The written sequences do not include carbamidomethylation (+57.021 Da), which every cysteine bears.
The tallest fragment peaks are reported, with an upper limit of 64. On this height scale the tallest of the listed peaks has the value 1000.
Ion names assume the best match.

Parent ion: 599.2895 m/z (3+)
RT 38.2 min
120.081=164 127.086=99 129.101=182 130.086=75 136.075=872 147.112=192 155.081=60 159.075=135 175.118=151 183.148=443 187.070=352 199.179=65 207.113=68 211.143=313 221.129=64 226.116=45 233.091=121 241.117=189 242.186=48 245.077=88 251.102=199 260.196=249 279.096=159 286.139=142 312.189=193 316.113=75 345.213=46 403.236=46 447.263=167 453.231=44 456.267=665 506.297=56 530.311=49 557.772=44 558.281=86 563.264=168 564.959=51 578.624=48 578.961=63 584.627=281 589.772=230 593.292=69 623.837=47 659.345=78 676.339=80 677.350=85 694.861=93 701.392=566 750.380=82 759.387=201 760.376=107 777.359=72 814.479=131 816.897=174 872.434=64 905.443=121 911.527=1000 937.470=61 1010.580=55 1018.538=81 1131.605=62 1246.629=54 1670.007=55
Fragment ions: 136.08: imm. Y; 260.20: y2; 759.39: y14++; 251.10: a2; 147.11: y1; 129.10: y1-H2O; 816.90: y15++; 279.10: b2; 905.44: y8; 694.86: y13++; 750.38: y14-H2O++; 1018.54: y9; 659.35: y12++; 316.11: int DEA; 130.09: y1-NH3; 777.36: y7; 593.29: p-H2O+++; 1131.61: y10; 242.19: y2-H2O; 453.23: y8++
What it could be: {"YDEAADLLKEEGSDIK": 0.99}
Share of listed intensity explained: 31% | Taxon: Caenorhabditis elegans | Observed mass: 1794.847 Da

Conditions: The sample is from Caenorhabditis elegans. Recorded for this sample: material: embryos; treatment: heat stress (26 °C); extract: GFP-Trap immunoprecipitation. The proteins underwent trypsin digestion. The measurements used Orbitrap Exploris 480 as the mass spectrometer and HCD for fragmentation.